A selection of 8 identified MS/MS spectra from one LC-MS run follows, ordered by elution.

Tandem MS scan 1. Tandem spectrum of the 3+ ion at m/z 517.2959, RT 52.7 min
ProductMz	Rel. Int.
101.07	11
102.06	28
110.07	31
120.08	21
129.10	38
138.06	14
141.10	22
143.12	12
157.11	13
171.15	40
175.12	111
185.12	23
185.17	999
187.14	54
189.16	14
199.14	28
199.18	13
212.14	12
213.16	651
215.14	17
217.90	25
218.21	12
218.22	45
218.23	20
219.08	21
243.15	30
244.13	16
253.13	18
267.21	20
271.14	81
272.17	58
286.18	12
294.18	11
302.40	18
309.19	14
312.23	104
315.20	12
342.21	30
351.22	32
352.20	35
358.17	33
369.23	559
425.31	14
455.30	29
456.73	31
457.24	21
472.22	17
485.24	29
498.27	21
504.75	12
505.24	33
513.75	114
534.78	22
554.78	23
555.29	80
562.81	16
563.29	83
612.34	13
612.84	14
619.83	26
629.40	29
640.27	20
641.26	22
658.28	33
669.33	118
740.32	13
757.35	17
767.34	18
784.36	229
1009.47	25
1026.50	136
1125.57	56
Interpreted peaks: 175.12 = y1 | 272.17 = y2 | 369.23 = y3 | 185.12 = y3++ | 498.27 = y4 | 555.29 = y5 | 669.33 = y6 | 784.36 = y7 | 1026.50 = y8 | 513.75 = y8++ | 1125.57 = y9 | 563.29 = y9++ | 619.83 = y10++ | 213.16 = b2 | 312.23 = b3 | 425.31 = b4 | 157.11 = y1-H2O | 351.22 = y3-H2O | 352.20 = y3-NH3 | 767.34 = y7-NH3 | 1009.47 = y8-NH3 | 504.75 = y8-H2O++ | 505.24 = y8-NH3++ | 554.78 = y9-NH3++ | 185.17 = a2 | 171.15 = internal-VV-CO | 199.14 = internal-VV | 342.21 = internal-VK[+114.0429] | 358.17 = internal-K[+114.0429]D | 455.30 = internal-LVK[+114.0429] | 457.24 = internal-VK[+114.0429]D | 472.22 = internal-K[+114.0429]DN | 102.06 = imm E
Proposed sequence: LVVLVK[+114.0429]DNGEPPR
Conf.: 0.99
PTMs: a diglycine remnant of ubiquitin on K6
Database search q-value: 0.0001
Residues the ladder does not order: L1-V2

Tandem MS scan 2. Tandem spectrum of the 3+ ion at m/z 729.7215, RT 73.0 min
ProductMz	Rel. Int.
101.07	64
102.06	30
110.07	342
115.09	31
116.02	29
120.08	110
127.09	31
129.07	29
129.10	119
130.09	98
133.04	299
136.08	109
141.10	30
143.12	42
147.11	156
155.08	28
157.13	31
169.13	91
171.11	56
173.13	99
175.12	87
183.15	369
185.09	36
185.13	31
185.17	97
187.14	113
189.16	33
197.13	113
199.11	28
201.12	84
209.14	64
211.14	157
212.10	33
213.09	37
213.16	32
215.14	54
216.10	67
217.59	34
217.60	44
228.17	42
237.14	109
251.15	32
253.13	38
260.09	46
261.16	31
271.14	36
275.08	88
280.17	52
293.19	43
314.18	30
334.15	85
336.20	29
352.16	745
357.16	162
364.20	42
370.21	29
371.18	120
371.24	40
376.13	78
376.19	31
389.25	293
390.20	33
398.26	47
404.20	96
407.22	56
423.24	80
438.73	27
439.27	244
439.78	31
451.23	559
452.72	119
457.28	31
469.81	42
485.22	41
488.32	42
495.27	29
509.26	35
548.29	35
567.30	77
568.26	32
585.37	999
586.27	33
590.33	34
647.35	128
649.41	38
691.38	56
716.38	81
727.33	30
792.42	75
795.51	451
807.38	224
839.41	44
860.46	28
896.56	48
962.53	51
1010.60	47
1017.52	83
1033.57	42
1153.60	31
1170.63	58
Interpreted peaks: 147.11 = y1 | 389.25 = y2 | 488.32 = y3 | 585.37 = y4 | 293.19 = y4++ | 795.51 = y6 | 398.26 = y6++ | 896.56 = y7 | 1010.60 = y8 | 1170.63 = y9 | 691.38 = y17+++ | 352.16 = b3 | 451.23 = b4 | 548.29 = b5 | 647.35 = b6 | 807.38 = b7 | 404.20 = b7++ | 452.72 = b8++ | 1017.52 = b9 | 509.26 = b9++ | 129.10 = y1-H2O | 130.09 = y1-NH3 | 371.24 = y2-H2O | 439.78 = y7-H2O++ | 1153.60 = y9-NH3 | 860.46 = y14-NH3++ | 334.15 = b3-H2O | 423.24 = a4 | 169.13 = internal-VP-CO | 171.11 = internal-TP-CO | 183.15 = internal-PL-CO | 197.13 = internal-VP | 199.11 = internal-TP | 209.14 = internal-VH-CO | 211.14 = internal-PL | 216.10 = internal-NT | 237.14 = internal-VH | 275.08 = internal-C[+57.0215]N | 336.20 = internal-VHV | 357.16 = internal-PVC[+57.0215] | 371.18 = internal-C[+57.0215]PL | 376.13 = internal-C[+57.0215]NT | 439.27 = internal-PVK[+114.0429] | 485.22 = internal-PLC[+57.0215]N | 567.30 = internal-PVC[+57.0215]PL | 586.27 = internal-PLC[+57.0215]NT | 649.41 = internal-PIPVK[+114.0429] | 727.33 = internal-PVC[+57.0215]PLC[+57.0215] | 110.07 = imm H | 133.04 = imm C(cam)
Proposed sequence: DVHVPVC[+57.0215]PLC[+57.0215]NTPIPVK[+114.0429]K
Conf.: 0.99
PTMs: carbamidomethylation on C7, carbamidomethylation on C10 and a diglycine remnant of ubiquitin on K17
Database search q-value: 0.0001
Residues the ladder does not order: V2-H3, P13-I14

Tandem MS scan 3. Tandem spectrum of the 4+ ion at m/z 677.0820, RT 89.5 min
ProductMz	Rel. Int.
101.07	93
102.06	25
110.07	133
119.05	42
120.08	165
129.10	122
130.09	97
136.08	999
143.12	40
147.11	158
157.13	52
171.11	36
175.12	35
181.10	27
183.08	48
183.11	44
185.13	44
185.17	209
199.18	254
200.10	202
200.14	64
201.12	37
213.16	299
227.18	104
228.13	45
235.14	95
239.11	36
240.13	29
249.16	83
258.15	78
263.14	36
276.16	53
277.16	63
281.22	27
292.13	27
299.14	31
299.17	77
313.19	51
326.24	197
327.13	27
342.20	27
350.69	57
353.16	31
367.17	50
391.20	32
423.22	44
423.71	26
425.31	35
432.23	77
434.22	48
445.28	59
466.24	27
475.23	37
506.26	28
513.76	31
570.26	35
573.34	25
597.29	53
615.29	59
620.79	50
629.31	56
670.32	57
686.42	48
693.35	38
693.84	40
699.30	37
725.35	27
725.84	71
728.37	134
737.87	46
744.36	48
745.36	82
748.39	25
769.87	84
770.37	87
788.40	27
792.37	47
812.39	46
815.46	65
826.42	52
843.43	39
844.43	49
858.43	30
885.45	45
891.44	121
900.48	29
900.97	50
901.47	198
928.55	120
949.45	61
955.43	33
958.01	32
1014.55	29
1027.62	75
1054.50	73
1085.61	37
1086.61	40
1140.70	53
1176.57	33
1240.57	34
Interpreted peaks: 147.11 = y1 | 276.16 = y2 | 423.22 = y3 | 570.26 = y4 | 699.30 = y5 | 812.39 = y6 | 949.45 = y7 | 475.23 = y7++ | 1240.57 = y9 | 620.79 = y9++ | 670.32 = y10++ | 769.87 = y12++ | 826.42 = y13++ | 263.14 = b2 | 615.29 = b5 | 728.37 = b6 | 891.44 = b7 | 1054.50 = b8 | 129.10 = y1-H2O | 130.09 = y1-NH3 | 258.15 = y2-H2O | 506.26 = y4-CH4SO | 748.39 = y6-CH4SO | 885.45 = y7-CH4SO | 1176.57 = y9-CH4SO | 725.35 = y11-H2O++ | 725.84 = y11-NH3++ | 737.87 = y12-CH4SO++ | 299.14 = b5-H2O++ | 235.14 = a2 | 299.17 = internal-AQV | 313.19 = internal-LAQ | 353.16 = internal-THN | 391.20 = internal-NLY | 466.24 = internal-THNL | 101.07 = imm Q | 102.06 = imm E | 110.07 = imm H | 120.08 = imm F | 136.08 = imm Y | 770.37 = y12++ 13C
Proposed sequence: VYTHNLYYLAQVYQHLEM[+15.9949]FEK
Conf.: 0.99
PTMs: oxidation on M18
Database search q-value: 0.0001
Residues the ladder does not order: V1-Y2, T3-N5, A10-Q11, Y13-Q14
Probably co-isolated: VLLVLELQGLQK/2 at m/z 676.93, with 213.16 = b2 | 326.24 = b3 | 425.31 = b4 | 445.28 = y4 | 573.34 = y5 | 686.42 = y6 | 815.46 = y7 | 928.55 = y8 | 1027.62 = y9 | 1140.70 = y10

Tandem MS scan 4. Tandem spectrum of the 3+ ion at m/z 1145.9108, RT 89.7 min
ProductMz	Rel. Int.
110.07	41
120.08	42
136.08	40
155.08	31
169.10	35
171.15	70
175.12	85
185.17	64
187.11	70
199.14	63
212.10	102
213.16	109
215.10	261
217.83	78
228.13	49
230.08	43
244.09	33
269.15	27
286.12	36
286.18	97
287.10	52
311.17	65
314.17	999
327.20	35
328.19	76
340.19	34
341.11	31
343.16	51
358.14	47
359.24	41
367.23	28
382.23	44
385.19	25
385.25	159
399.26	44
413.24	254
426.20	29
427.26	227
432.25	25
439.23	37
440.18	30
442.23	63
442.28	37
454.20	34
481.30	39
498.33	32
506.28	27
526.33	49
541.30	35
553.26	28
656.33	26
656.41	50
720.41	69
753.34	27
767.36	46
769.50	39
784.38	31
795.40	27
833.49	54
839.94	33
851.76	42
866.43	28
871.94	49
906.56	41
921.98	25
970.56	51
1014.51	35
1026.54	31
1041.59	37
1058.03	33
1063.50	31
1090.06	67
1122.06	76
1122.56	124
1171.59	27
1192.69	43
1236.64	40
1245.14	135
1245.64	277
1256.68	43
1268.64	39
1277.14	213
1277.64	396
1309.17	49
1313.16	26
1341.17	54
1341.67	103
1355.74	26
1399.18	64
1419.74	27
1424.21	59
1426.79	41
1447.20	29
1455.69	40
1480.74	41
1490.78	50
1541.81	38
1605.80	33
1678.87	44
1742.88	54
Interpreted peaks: 175.12 = y1 | 359.24 = y3 | 506.28 = y4 | 720.41 = y6 | 833.49 = y7 | 970.56 = y8 | 1041.59 = y9 | 1256.68 = y11 | 1419.74 = y12 | 1490.78 = y13 | 1605.80 = y14 | 1742.88 = y15 | 871.94 = y15++ | 1014.51 = y17++ | 1058.03 = y18++ | 1122.06 = y20++ | 1171.59 = y21++ | 1277.14 = y23++ | 1341.17 = y25++ | 1455.69 = y27++ | 215.10 = b2 | 314.17 = b3 | 413.24 = b4 | 526.33 = b5 | 442.28 = y4-CH4SO | 656.41 = y6-CH4SO | 769.50 = y7-CH4SO | 906.56 = y8-CH4SO | 1192.69 = y11-CH4SO | 1355.74 = y12-CH4SO | 1426.79 = y13-CH4SO | 1541.81 = y14-CH4SO | 1678.87 = y15-CH4SO | 839.94 = y15-CH4SO++ | 1090.06 = y20-CH4SO++ | 1245.14 = y23-CH4SO++ | 1268.64 = y23-NH3++ | 1309.17 = y25-CH4SO++ | 1447.20 = y27-NH3++ | 795.40 = b8-NH3 | 866.43 = b9-NH3 | 187.11 = a2 | 286.18 = a3 | 385.25 = a4 | 498.33 = a5 | 169.10 = internal-AP | 171.15 = internal-VV-CO | 185.17 = internal-VL-CO | 199.14 = internal-VV | 212.10 = internal-PN | 213.16 = internal-VL | 228.13 = internal-LN | 230.08 = internal-ND | 244.09 = internal-DGA | 287.10 = internal-NDG | 311.17 = internal-PNV | 327.20 = internal-VLN | 343.16 = internal-LND | 358.14 = internal-NDGA | 427.26 = internal-DVVL | 442.23 = internal-VLND | 110.07 = imm H | 136.08 = imm Y | 1122.56 = y20++ 13C | 1245.64 = y23-CH4SO++ 13C | 1277.64 = y23++ 13C | 1341.67 = y25++ 13C
Proposed sequence: VDVVLNDGAPNVGASWVHDAYSQAHLTLM[+15.9949]ALR
Conf.: 0.99
PTMs: oxidation on M29
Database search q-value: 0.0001
Residues the ladder does not order: V1-D2, N6-D7, G8-A9, P10-N11, G13-A14, W16-V17, S22-Q23, T27-L28, A30-L31

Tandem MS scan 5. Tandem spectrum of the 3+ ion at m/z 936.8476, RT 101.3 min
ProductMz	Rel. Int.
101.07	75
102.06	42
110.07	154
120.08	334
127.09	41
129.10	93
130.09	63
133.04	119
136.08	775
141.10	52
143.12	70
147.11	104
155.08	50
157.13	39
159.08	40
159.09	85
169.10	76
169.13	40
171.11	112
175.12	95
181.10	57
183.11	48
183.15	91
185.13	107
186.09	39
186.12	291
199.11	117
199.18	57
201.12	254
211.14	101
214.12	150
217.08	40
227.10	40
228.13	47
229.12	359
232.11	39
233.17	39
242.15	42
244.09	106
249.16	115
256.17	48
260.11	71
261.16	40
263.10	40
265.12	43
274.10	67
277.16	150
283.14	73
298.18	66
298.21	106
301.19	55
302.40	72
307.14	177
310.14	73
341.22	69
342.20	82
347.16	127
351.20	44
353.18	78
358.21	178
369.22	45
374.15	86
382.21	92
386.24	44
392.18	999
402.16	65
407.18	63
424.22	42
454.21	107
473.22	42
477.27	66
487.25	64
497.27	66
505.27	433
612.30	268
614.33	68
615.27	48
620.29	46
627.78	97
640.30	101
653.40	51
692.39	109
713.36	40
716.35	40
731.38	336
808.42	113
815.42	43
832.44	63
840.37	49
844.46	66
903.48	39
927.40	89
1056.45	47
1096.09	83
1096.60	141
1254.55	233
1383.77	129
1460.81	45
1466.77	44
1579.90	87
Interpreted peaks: 147.11 = y1 | 301.19 = y3 | 358.21 = y4 | 487.25 = y5 | 731.38 = y7 | 844.46 = y8 | 1383.77 = y12 | 692.39 = y12++ | 1579.90 = y14 | 1096.09 = y20++ | 229.12 = b2 | 392.18 = b3 | 505.27 = b4 | 129.10 = y1-H2O | 130.09 = y1-NH3 | 186.12 = y2-H2O | 713.36 = y7-H2O | 903.48 = y16-NH3++ | 1096.60 = b10-H2O | 201.12 = a2 | 477.27 = a4 | 127.09 = internal-GP-CO | 155.08 = internal-GP | 159.08 = internal-SA | 183.15 = internal-IP-CO | 211.14 = internal-IP | 244.09 = internal-QD | 249.16 = internal-LY-CO | 277.16 = internal-LY | 298.18 = internal-PLS | 369.22 = internal-PLSA | 402.16 = internal-SAQD | 497.27 = internal-PLSAQ | 612.30 = internal-PLSAQD | 653.40 = internal-PSK[+114.0429]LL | 101.07 = imm Q | 102.06 = imm E | 120.08 = imm F | 136.08 = imm Y
Proposed sequence: DLYLIPLSAQDPVPSK[+114.0429]LLPFEGPGK
Conf.: 0.99
PTMs: a diglycine remnant of ubiquitin on K16
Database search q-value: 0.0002
Residues the ladder does not order: D1-L2, P6-D11, P12-V13, P14-L17, P19-F20, P23-G24

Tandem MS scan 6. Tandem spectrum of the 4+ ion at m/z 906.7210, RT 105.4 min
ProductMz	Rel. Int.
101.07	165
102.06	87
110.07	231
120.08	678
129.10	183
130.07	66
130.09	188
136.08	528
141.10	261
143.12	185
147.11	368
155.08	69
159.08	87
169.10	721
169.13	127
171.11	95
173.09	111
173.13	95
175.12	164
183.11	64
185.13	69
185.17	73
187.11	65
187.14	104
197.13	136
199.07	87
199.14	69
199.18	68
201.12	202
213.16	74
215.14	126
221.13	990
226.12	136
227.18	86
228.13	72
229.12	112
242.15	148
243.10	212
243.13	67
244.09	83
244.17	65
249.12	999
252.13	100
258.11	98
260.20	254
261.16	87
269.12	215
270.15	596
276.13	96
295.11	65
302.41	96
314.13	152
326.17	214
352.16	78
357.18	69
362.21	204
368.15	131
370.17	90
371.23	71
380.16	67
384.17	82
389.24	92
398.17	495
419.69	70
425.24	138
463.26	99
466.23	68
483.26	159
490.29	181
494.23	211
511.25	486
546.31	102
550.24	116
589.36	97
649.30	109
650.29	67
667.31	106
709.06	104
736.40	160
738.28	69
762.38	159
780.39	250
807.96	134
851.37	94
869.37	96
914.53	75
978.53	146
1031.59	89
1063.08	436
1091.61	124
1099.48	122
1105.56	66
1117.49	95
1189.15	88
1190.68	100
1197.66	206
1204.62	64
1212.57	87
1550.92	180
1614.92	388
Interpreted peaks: 147.11 = y1 | 260.20 = y2 | 389.24 = y3 | 490.29 = y4 | 589.36 = y5 | 736.40 = y6 | 978.53 = y7 | 1091.61 = y8 | 546.31 = y8++ | 1190.68 = y9 | 1614.92 = y13 | 807.96 = y13++ | 1063.08 = y18++ | 709.06 = y18+++ | 1197.66 = y21++ | 249.12 = b2 | 362.21 = b3 | 463.26 = b4 | 1117.49 = b10 | 129.10 = y1-H2O | 130.09 = y1-NH3 | 371.23 = y3-H2O | 914.53 = y7-CH4SO | 1550.92 = y13-CH4SO | 1189.15 = y21-NH3++ | 1099.48 = b10-H2O | 1212.57 = b11-H2O | 221.13 = a2 | 252.13 = internal-PAT-H2O | 269.12 = internal-PGN | 270.15 = internal-PAT | 326.17 = internal-PVE | 357.18 = internal-NEI | 370.17 = internal-TPGN | 398.17 = internal-PGNE | 425.24 = internal-PVEV | 511.25 = internal-PGNEI | 102.06 = imm E | 120.08 = imm F
Proposed sequence: TFITSDFM[+15.9949]TGIPATPGNEIPVEVVLK[+114.0429]M[+15.9949]VTEIK
Conf.: 0.99
PTMs: oxidation on M8, a diglycine remnant of ubiquitin on K26 and oxidation on M27
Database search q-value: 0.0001
Residues the ladder does not order: T1-F2, S5-G10, P12-T14, P15-I19, P20-V23

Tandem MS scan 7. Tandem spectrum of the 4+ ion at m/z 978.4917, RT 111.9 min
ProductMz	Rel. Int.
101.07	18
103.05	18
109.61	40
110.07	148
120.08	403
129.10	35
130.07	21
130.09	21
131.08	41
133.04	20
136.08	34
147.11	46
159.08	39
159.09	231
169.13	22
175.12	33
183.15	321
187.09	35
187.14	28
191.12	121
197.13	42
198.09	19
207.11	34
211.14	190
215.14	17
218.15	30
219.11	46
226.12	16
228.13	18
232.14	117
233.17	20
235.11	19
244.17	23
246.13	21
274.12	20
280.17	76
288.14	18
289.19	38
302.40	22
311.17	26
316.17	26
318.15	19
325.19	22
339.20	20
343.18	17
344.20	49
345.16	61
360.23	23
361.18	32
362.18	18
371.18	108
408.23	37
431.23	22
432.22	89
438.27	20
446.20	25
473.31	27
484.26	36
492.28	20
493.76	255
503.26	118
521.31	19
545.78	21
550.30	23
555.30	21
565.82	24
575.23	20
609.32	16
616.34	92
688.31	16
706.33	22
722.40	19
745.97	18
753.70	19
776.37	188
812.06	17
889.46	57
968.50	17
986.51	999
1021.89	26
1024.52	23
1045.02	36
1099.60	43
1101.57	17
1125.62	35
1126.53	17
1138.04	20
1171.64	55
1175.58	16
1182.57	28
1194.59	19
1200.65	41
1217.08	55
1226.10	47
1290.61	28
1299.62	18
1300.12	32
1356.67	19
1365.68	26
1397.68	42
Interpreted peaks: 175.12 = y1 | 232.14 = y2 | 361.18 = y3 | 432.22 = y4 | 503.26 = y5 | 616.34 = y6 | 776.37 = y7 | 889.46 = y8 | 986.51 = y9 | 493.76 = y9++ | 1099.60 = y10 | 550.30 = y10++ | 1200.65 = y11 | 159.08 = b2 | 345.16 = b3 | 446.20 = b4 | 706.33 = b6 | 1182.57 = b20++ | 1226.10 = b21++ | 1299.62 = b22++ | 968.50 = y9-H2O | 575.23 = b5-H2O | 688.31 = b6-H2O | 1217.08 = b21-H2O++ | 1290.61 = b22-H2O++ | 1397.68 = b24-H2O++ | 131.08 = a2 | 183.15 = internal-IP-CO | 187.14 = internal-LT-CO | 197.13 = internal-LT-H2O | 207.11 = internal-AY-CO | 211.14 = internal-IP | 215.14 = internal-LT | 235.11 = internal-AY | 246.13 = internal-LC[+57.0215]-CO | 274.12 = internal-LC[+57.0215] | 288.14 = internal-WT | 318.15 = internal-PGY | 362.18 = internal-TM[+15.9949]L | 371.18 = internal-PLC[+57.0215] | 484.26 = internal-IPLC[+57.0215] | 555.30 = internal-PLC[+57.0215]LA | 110.07 = imm H | 120.08 = imm F | 133.04 = imm C(cam) | 136.08 = imm Y | 159.09 = imm W | 1300.12 = b22++ 13C
Proposed sequence: SAWTM[+15.9949]LLSAYWHGLHPGYYLSFLTIPLC[+57.0215]LAAEGR
Conf.: 0.99
PTMs: oxidation on M5 and carbamidomethylation on C28
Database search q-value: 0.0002
Residues the ladder does not order: S1-A2, M5-L6, L7-L20

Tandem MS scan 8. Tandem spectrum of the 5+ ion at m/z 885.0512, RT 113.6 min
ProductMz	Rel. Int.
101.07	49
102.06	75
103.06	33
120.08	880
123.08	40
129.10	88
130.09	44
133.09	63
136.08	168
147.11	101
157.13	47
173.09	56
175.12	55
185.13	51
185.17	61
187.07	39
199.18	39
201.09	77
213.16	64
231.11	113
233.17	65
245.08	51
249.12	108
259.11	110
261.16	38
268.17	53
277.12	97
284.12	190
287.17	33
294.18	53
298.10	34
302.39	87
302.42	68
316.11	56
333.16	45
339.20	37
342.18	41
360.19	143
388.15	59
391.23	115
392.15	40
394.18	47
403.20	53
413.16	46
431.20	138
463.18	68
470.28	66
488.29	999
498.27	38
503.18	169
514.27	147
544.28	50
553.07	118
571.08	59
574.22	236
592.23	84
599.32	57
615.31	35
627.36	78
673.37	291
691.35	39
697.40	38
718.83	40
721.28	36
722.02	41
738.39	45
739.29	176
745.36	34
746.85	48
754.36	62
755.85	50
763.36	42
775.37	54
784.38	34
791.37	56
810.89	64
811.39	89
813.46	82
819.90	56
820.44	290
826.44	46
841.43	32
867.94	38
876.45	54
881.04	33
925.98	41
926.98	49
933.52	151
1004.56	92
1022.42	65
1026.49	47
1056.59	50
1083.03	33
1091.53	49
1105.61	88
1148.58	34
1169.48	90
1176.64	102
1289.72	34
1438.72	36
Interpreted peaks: 147.11 = y1 | 294.18 = y2 | 391.23 = y3 | 488.29 = y4 | 673.37 = y6 | 820.44 = y7 | 933.52 = y8 | 1004.56 = y9 | 1105.61 = y10 | 1176.64 = y11 | 1289.72 = y12 | 277.12 = b2 | 592.23 = b5 | 739.29 = b6 | 1022.42 = b9 | 1169.48 = b10 | 129.10 = y1-H2O | 130.09 = y1-NH3 | 470.28 = y4-H2O | 599.32 = y5-NH3 | 259.11 = b2-H2O | 388.15 = b3-H2O | 503.18 = b4-H2O | 574.22 = b5-H2O | 721.28 = b6-H2O | 102.06 = a1 | 249.12 = a2 | 157.13 = internal-IA-CO | 173.09 = internal-AT | 185.13 = internal-IA | 185.17 = internal-LV-CO | 187.07 = internal-DA | 201.09 = internal-AE | 213.16 = internal-LV | 233.17 = internal-FI-CO | 245.08 = internal-ED | 261.16 = internal-FI | 284.12 = internal-PAD | 298.10 = internal-EDA-H2O | 316.11 = internal-EDA | 333.16 = internal-FGQ | 342.18 = internal-PPF | 392.15 = internal-FED | 431.20 = internal-DAFP | 463.18 = internal-FEDA | 544.28 = internal-PADFI | 615.31 = internal-PADFIA | 101.07 = imm Q | 120.08 = imm F | 136.08 = imm Y
Proposed sequence: EFEDAFPADFIAEGIDQTRGWFYTLLVLATALFGQPPFK
Conf.: 0.90
PTMs: none
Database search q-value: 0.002
Residues the ladder does not order: E1-F2, E3-A5, P7-D9, I11-V27, G34-Q35

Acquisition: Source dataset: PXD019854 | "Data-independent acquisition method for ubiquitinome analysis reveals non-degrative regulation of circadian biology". The sample was sourced from Homo sapiens. Lysis in SDC buffer, reduction/alkylation, trypsin/LysC digestion; basic reversed-phase fractionation into 96 fractions concatenated into pools; K-ε-GG antibody diGly enrichment; nanoLC (50 cm C18) on Q Exactive HF-X, DDA Top12 HCD for library. Sample details: strain: U2OS; material: cells; treatment: MG132 (proteasome inhibitor); dose: 10 µM; time: 4 h; medium: DMEM with 10% fetal bovine serum; extract: diGly (K-ε-GG) antibody enrichment; fraction: pool P1. Digestion: trypsin. Acquired with HCD fragmentation.